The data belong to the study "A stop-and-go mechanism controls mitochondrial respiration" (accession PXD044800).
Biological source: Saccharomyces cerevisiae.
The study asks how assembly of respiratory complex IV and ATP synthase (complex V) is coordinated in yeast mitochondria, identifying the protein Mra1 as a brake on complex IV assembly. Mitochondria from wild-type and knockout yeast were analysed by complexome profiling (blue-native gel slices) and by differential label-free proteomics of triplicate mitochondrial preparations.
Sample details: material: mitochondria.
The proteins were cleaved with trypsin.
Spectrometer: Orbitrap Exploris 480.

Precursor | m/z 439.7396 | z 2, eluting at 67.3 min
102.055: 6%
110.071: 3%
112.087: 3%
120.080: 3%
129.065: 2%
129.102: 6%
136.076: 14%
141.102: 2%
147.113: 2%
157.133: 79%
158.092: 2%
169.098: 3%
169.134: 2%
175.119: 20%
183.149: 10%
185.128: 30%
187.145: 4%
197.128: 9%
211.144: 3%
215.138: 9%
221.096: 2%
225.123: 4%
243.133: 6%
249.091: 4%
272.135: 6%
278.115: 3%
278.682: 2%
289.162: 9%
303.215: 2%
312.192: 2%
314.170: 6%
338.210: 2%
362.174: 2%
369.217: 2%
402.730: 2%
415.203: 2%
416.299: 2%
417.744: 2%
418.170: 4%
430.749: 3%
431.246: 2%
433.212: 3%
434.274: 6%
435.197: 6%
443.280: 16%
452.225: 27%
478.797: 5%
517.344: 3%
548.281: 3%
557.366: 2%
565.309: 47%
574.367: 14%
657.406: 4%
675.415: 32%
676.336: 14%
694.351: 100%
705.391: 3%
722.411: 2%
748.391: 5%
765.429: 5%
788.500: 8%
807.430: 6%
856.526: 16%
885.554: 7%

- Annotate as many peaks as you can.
  102.055 imm. E; 112.087 imm. R-NH3; 136.076 imm. Y; 157.133 a2; 158.092 y1-NH3; 175.119 y1; 185.128 b2; 215.138 internal LE-CO; 225.123 internal LE-H2O; 243.133 internal LE; 272.135 y2-NH3; 278.115 internal YN; 289.162 y2; 314.170 b3; 435.197 y3-NH3; 452.225 y3; 548.281 y4-NH3; 565.309 y4; 676.336 y5-H2O; 694.351 y5; 807.430 y6

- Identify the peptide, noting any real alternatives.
  ALELYNR - near certain
Further peaks fit a co-eluting peptide: M(ox)TIAPITGTIKR [z=3] - 249.091 b2; 303.215 y2; 362.174 b3; 416.299 y3; 433.212 b4; 517.344 y4; 574.367 y5; 675.415 y6; 788.500 y7; 885.554 y8